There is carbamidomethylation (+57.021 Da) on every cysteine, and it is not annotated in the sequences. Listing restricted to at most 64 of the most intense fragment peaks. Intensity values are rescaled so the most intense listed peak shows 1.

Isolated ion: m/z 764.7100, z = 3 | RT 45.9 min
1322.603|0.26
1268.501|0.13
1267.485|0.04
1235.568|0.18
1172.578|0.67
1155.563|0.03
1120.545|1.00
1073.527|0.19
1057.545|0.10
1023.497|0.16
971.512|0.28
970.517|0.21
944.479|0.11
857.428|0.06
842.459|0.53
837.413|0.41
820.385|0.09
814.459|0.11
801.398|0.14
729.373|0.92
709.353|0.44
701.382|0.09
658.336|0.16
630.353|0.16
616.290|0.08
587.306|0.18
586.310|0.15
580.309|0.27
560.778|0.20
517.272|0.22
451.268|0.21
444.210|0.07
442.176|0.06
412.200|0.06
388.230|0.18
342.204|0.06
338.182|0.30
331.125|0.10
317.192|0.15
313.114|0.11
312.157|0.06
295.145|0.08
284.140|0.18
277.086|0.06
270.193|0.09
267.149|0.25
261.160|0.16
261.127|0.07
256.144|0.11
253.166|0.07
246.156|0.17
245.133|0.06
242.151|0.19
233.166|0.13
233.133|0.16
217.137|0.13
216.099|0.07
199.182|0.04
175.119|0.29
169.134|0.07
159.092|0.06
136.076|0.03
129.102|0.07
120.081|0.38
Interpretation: IREGMAALQSDPWQQ(+0.98)ELYR
ID confidence: very strong, 99%
Modified residues: deamidation on Q15
Chemical formula: C100H154N28O32S
Theoretical neutral mass: 2291.1005 Da
Source protein: Very long-chain specific acyl-CoA dehydrogenase, mitochondrial (ACADVL, P49748)
Position in protein: 614-632
Neutral mass: 2291.108 Da
Fragment assignments: imm(Y) 136.08, imm(W) 159.09, y1 175.12, internal-QS 216.10, internal-LQ 242.15, b2-NH3 253.17, internal-PW-CO 256.14, b2 270.19, internal-PW 284.14, internal-QSD-H2O 313.11, internal-QSD 331.13, y2 338.18, internal-PWQ 412.20, internal-LQSD 444.21, y3 451.27, y8++ 560.78, y4 580.31, b6 658.34, a7 701.38, y5 709.35, b7 729.37, a8 814.46, y6-NH3 820.39, y6 837.41, b8 842.46, b9 970.52, y7 1023.50, b10 1057.55, y8 1120.55, b11 1172.58, y9 1235.57, y10 1322.60

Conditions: The sample was prepared from Homo sapiens. Protein digestion was performed with trypsin. Dissociation method: HCD.